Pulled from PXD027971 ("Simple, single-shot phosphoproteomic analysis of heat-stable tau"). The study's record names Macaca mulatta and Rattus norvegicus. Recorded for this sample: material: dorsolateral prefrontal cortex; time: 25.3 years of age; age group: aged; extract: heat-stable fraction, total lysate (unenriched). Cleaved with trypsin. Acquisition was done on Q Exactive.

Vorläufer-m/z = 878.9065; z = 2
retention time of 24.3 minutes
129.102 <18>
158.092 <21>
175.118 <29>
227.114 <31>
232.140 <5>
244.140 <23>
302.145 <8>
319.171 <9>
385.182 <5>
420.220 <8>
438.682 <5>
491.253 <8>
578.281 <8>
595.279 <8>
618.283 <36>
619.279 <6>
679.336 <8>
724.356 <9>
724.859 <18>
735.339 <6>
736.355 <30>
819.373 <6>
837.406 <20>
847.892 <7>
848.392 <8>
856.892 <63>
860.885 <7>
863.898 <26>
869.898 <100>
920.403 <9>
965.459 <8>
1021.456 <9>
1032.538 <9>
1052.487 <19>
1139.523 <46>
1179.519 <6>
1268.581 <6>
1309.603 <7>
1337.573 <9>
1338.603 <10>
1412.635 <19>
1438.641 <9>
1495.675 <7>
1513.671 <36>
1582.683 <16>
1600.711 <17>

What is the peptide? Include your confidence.
SRTGSESSQTGTSATSGR (very high, 99%)

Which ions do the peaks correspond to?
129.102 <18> ?
158.092 <21> y1-NH3
175.118 <29> y1
227.114 <31> b2-NH3
232.140 <5> y2
244.140 <23> b2
302.145 <8> y3-NH3
319.171 <9> y3
385.182 <5> b4-NH3
420.220 <8> y4
438.682 <5> ?
491.253 <8> y5
578.281 <8> y6
595.279 <8> ?
618.283 <36> b6
619.279 <6> ?
679.336 <8> y7
724.356 <9> ?
724.859 <18> ?
735.339 <6> ?
736.355 <30> y8
819.373 <6> ?
837.406 <20> y9
847.892 <7> ?
848.392 <8> ?
856.892 <63> ?
860.885 <7> ?
863.898 <26> ?
869.898 <100> precursor-H2O++
920.403 <9> b9
965.459 <8> y10
1021.456 <9> b10
1032.538 <9> ?
1052.487 <19> y11
1139.523 <46> y12
1179.519 <6> b12
1268.581 <6> y13
1309.603 <7> ?
1337.573 <9> b14
1338.603 <10> ?
1412.635 <19> y15
1438.641 <9> b15
1495.675 <7> y16-H2O
1513.671 <36> y16
1582.683 <16> b17
1600.711 <17> ?

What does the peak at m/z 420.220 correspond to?
The ion y4 accounts for m/z 420.220: the last 4 residues (TSGR), charge 1+.

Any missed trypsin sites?
1 found, after R2.

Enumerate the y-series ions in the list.
y1, y2, y3, y4, y5, y6, y7, y8, y9, y10, y11, y12, y13, y15 and y16.